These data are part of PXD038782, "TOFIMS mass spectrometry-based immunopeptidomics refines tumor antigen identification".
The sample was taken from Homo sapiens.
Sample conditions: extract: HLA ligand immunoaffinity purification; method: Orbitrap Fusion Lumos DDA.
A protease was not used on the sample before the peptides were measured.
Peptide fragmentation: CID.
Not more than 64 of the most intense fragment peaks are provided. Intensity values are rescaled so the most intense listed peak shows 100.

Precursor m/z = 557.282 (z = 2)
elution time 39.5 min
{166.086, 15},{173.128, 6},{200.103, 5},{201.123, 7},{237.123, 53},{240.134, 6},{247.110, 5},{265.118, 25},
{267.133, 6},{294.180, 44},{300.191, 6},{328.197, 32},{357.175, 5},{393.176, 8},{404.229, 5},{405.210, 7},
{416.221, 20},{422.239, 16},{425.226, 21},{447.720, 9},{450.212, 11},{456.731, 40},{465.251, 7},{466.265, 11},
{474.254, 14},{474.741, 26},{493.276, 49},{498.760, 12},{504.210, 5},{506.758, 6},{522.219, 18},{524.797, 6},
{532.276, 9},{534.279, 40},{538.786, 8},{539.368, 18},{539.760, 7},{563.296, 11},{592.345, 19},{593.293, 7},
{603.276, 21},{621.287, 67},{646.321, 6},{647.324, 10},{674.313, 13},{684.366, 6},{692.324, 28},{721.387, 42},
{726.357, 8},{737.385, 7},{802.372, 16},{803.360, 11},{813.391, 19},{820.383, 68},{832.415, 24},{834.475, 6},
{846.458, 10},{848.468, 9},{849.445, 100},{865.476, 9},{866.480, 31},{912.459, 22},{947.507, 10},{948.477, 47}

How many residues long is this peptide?
Residues: 9.

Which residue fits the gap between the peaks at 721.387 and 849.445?
Difference 128.058, in line with glutamine (Q) (residue mass 128.059).

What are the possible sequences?
TYQEVAQKF (almost certain)

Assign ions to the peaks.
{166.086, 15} y1,{173.128, 6} none,{200.103, 5} internal AQ,{201.123, 7} none,{237.123, 53} a2,{240.134, 6} none,{247.110, 5} b2-H2O,{265.118, 25} b2,
{267.133, 6} none,{294.180, 44} y2,{300.191, 6} none,{328.197, 32} internal AQK,{357.175, 5} internal QEV,{393.176, 8} b3,{404.229, 5} y3-H2O,{405.210, 7} y3-NH3,
{416.221, 20} y7-H2O²⁺,{422.239, 16} y3,{425.226, 21} y7²⁺,{447.720, 9} none,{450.212, 11} none,{456.731, 40} none,{465.251, 7} none,{466.265, 11} none,
{474.254, 14} none,{474.741, 26} b8²⁺,{493.276, 49} y4,{498.760, 12} none,{504.210, 5} b4-H2O,{506.758, 6} y8²⁺,{522.219, 18} b4,{524.797, 6} none,
{532.276, 9} none,{534.279, 40} none,{538.786, 8} none,{539.368, 18} none,{539.760, 7} none,{563.296, 11} none,{592.345, 19} y5,{593.293, 7} a5,
{603.276, 21} b5-H2O,{621.287, 67} b5,{646.321, 6} none,{647.324, 10} none,{674.313, 13} b6-H2O,{684.366, 6} none,{692.324, 28} b6,{721.387, 42} y6,
{726.357, 8} none,{737.385, 7} none,{802.372, 16} b7-H2O,{803.360, 11} b7-NH3,{813.391, 19} none,{820.383, 68} b7,{832.415, 24} y7-NH3,{834.475, 6} none,
{846.458, 10} none,{848.468, 9} none,{849.445, 100} y7,{865.476, 9} none,{866.480, 31} none,{912.459, 22} none,{947.507, 10} none,{948.477, 47} b8